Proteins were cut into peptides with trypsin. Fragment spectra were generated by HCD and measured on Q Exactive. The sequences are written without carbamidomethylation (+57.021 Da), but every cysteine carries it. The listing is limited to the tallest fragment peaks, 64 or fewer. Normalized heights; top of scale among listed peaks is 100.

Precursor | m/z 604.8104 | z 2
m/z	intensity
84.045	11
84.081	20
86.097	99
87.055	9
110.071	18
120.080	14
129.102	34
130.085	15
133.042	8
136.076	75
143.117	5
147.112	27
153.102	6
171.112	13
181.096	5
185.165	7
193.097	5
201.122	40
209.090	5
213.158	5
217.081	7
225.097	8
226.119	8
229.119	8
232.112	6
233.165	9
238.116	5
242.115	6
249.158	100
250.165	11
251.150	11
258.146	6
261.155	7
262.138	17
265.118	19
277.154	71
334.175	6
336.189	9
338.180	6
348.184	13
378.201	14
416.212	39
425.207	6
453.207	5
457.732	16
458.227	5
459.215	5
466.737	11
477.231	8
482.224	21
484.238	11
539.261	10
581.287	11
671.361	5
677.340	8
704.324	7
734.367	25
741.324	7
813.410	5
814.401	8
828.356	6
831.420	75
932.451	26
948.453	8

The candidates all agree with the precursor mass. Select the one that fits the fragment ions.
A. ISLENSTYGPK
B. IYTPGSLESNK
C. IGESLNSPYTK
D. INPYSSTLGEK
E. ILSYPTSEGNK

Answer B: IYTPGSLESNK.

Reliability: secure
Identified fragments: 147.11 (y1) | 261.16 (y2) | 348.18 (y3) | 477.23 (y4) | 677.34 (y6) | 734.37 (y7) | 831.42 (y8) | 416.21 (y8++) | 932.45 (y9) | 466.74 (y9++) | 277.15 (b2) | 378.20 (b3) | 948.45 (b9) | 129.10 (y1-H2O) | 130.09 (y1-NH3) | 459.22 (y4-H2O) | 813.41 (y8-H2O) | 814.40 (y8-NH3) | 457.73 (y9-H2O++) | 458.23 (y9-NH3++) | 539.26 (y10-H2O++) | 249.16 (a2) | 201.12 (internal SL) | 217.08 (internal ES) | 242.12 (internal PGS) | 265.12 (internal YT) | 484.24 (internal PGSLE) | 84.05 (imm. E-H2O) | 84.08 (imm. K-NH3) | 86.10 (imm. L/I) | 87.06 (imm. N) | 136.08 (imm. Y)